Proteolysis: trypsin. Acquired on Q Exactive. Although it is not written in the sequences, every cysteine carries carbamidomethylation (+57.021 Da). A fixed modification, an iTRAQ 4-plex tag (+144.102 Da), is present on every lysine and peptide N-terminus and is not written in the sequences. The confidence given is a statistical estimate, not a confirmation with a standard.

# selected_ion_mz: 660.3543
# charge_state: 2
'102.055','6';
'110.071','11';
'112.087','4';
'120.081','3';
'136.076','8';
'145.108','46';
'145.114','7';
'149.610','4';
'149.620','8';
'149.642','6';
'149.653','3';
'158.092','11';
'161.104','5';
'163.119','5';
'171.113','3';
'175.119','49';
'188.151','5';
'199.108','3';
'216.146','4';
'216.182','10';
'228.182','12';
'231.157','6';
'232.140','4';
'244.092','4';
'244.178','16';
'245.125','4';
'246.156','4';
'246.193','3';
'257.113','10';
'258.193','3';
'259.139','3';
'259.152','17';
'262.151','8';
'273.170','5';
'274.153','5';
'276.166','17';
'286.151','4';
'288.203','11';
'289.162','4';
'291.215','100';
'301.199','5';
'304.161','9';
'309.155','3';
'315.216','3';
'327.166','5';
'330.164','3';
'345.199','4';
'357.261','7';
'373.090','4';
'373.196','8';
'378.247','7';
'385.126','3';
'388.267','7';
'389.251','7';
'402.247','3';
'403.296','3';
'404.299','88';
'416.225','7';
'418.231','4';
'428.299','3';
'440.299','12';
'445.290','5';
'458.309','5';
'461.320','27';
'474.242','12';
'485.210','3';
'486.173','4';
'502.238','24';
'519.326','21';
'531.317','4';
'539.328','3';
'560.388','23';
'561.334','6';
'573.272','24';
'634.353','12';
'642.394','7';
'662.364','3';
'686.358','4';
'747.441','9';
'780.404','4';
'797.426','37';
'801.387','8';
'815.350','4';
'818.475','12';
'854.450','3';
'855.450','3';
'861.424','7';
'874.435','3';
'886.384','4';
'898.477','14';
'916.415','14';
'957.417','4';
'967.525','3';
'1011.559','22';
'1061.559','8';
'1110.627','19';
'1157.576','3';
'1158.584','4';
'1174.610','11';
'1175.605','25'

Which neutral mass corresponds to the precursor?
Neutral mass = 2 × (m/z − 1.00728) = 1318.694 Da.

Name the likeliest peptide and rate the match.
#1 NNEALDDLK 99%

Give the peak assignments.
- immonium E, 102.055
- whole tag, 145.108
- a1, 231.157
- b1, 259.152
- y1, 291.215
- a2, 345.199
- b2, 373.196
- y2, 404.299
- a3, 474.242
- b3-NH3, 485.210
- b3, 502.238
- y3, 519.326
- b4, 573.272
- y4, 634.353
- b5, 686.358
- y5, 747.441
- b6, 801.387
- y6, 818.475
- b7, 916.415
- y8, 1061.559

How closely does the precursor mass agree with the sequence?
We calculate m/z 660.3559, so the error is -2.4 ppm.

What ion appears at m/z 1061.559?
At m/z 1061.559 the ion is y8, which denotes the last 8 residues (NEALDDLK), charge 1+.

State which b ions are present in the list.
b1, b2, b3, b4, b5, b6 and b7.